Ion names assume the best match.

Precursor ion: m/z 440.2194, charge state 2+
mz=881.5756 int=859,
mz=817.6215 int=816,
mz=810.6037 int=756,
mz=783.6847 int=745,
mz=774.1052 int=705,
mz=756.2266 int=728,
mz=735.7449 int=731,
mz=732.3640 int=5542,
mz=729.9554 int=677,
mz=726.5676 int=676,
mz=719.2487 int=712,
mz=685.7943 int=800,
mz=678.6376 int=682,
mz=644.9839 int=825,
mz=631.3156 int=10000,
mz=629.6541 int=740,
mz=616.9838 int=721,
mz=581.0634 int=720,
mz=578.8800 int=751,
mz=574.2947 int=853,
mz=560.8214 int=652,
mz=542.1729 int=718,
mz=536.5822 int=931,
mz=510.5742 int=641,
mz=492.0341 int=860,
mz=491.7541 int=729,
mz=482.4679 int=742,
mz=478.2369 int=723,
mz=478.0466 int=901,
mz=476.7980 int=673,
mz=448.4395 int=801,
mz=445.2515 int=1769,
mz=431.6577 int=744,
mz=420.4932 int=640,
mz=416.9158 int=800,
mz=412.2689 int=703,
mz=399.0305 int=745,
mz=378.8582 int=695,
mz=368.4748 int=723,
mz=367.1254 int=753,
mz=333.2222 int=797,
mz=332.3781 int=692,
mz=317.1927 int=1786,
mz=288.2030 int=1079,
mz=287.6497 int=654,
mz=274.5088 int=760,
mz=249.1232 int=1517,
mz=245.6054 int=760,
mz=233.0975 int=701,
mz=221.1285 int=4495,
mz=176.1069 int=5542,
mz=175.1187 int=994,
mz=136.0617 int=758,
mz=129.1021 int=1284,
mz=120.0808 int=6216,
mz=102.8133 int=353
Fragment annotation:
ion	m/z
y1	175.1187
y3	317.1927
y4	445.2515
y5	574.2947
y5++	287.6497
y6	631.3156
y7	732.3640
b2	249.1232
a2	221.1285
immonium F	120.0808
Plausible peptides:
1. FTGEQAAR (99%)
Matched intensity: 46% | Backbone bonds with an ion: 6 of 7 | Organism: Chlamydomonas reinhardtii | Measured neutral mass: 878.424 Da | Order not shown by the fragments: none

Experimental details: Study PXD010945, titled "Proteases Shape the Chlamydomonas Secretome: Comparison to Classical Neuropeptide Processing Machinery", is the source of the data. The sample derives from Chlamydomonas reinhardtii. Sample details: material: soluble secretome of mating gametes; extract: SDS-PAGE gel slice, tryptic digest. Proteins were proteolysed with trypsin. Instrument = Orbitrap Fusion.